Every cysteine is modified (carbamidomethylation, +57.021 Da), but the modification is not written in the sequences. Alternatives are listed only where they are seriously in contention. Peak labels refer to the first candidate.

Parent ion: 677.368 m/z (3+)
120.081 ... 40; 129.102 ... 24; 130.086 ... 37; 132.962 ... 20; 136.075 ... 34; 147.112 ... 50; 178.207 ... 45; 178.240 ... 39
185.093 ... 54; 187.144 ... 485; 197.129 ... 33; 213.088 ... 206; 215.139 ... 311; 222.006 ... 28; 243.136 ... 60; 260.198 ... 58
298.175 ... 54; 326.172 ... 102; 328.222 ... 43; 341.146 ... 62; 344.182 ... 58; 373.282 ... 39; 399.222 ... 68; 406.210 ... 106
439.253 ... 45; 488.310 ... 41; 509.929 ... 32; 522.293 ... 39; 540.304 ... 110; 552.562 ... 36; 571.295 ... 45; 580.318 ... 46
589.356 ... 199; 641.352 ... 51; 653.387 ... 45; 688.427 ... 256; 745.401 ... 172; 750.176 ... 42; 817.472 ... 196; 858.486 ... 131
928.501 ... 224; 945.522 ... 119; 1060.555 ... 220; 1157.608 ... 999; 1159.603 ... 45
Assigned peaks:
147.11 y1 +K
260.20 y2 +L
373.28 y3 +L
187.14 y3^2
488.31 y4 +D
589.36 y5 +T
688.43 y6 +V
817.47 y7 +E
945.52 y8 +Q
1060.56 y9 +D
1157.61 y10 +P
215.14 b2 +TL
328.22 b3 +L
129.10 y1-H2O
130.09 y1-NH3
928.50 y8-NH3
197.13 b2-H2O
439.25 b4-H2O
540.30 b5-H2O
653.39 b6-H2O
185.09 internal-PD-CO
213.09 internal-PD
243.14 internal-LE
326.17 internal-LET-H2O
341.15 internal-PDQ
344.18 internal-LET
Interpretation: TLLETITTPDQEVTDLLK, probability 0.99
PTMs: none | Intensity explained: 79% | Protein: Protein MAK10 homolog (LOC113496916, A0A7E5VUU6) | Protein's organism: Trichoplusia ni | Neutral mass: 2029.082 Da

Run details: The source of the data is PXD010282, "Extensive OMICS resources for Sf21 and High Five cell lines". Species listed for the study: Spodoptera frugiperda and Trichoplusia ni. Cell pellets lysed by sonication in RapiGest, reduced/alkylated, TCA precipitated, LysC/trypsin digested, HLB desalted, offline high-pH RP fractionation into 10 pooled fractions; nanoLC-MS/MS DDA HCD on Orbitrap Fusion Lumos. The sample: strain: High Five; material: cells; extract: tryptic peptides, high pH reversed-phase prefractionated; method: MaxQuant Andromeda peak list, HCD FTMS. The peptides result from digestion with trypsin. The peak lists were processed by MaxQuant, which moves fragments of known charge to their 1+ m/z.